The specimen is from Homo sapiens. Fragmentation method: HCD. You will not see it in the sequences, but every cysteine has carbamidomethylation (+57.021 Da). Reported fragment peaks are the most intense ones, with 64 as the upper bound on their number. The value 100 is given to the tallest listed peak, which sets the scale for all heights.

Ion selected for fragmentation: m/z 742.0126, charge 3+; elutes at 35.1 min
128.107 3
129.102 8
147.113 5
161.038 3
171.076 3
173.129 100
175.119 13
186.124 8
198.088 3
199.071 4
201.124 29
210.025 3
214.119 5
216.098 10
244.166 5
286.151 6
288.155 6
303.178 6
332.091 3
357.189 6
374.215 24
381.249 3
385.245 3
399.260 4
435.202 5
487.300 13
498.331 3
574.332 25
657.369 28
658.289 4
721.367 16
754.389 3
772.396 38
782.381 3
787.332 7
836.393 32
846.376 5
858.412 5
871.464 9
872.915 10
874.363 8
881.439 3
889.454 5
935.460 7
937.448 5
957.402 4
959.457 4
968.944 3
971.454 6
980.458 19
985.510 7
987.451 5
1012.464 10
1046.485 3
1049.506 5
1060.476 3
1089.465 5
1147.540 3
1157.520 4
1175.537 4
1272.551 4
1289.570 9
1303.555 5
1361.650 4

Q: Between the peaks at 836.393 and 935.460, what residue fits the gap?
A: The gap equals 99.067 and corresponds to valine (V), which has a residue mass of 99.068.

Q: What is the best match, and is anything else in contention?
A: SLSQGNRDESTNVDM(+15.99)SLAQR - near certain

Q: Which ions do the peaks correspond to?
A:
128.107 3 ?
129.102 8 ?
147.113 5 ?
161.038 3 ?
171.076 3 ?
173.129 100 a2
175.119 13 y1
186.124 8 internal-NV-CO
198.088 3 internal-SQ-H2O
199.071 4 ?
201.124 29 b2
210.025 3 ?
214.119 5 internal-NV
216.098 10 internal-SQ
244.166 5 ?
286.151 6 y2-NH3
288.155 6 b3
303.178 6 y2
332.091 3 ?
357.189 6 y3-NH3
374.215 24 y3
381.249 3 ?
385.245 3 ?
399.260 4 ?
435.202 5 ?
487.300 13 y4
498.331 3 ?
574.332 25 y5
657.369 28 y6-CH4SO
658.289 4 ?
721.367 16 y6
754.389 3 ?
772.396 38 y7-CH4SO
782.381 3 ?
787.332 7 ?
836.393 32 y7
846.376 5 ?
858.412 5 b8
871.464 9 y8-CH4SO
872.915 10 ?
874.363 8 ?
881.439 3 ?
889.454 5 ?
935.460 7 y8
937.448 5 ?
957.402 4 ?
959.457 4 a9
968.944 3 y17++
971.454 6 ?
980.458 19 y18-CH4SO++
985.510 7 y9-CH4SO
987.451 5 b9
1012.464 10 y18++
1046.485 3 ?
1049.506 5 y9
1060.476 3 ?
1089.465 5 ?
1147.540 3 a11
1157.520 4 b11-H2O
1175.537 4 b11
1272.551 4 b12-NH3
1289.570 9 b12
1303.555 5 ?
1361.650 4 ?

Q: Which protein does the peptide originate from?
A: Annexin A11 (ANXA11, P50995), residues 340 to 359.

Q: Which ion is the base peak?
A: m/z: 173.129 | Ion: a2 | Description: the first 2 residues (SL), charge 1+, minus CO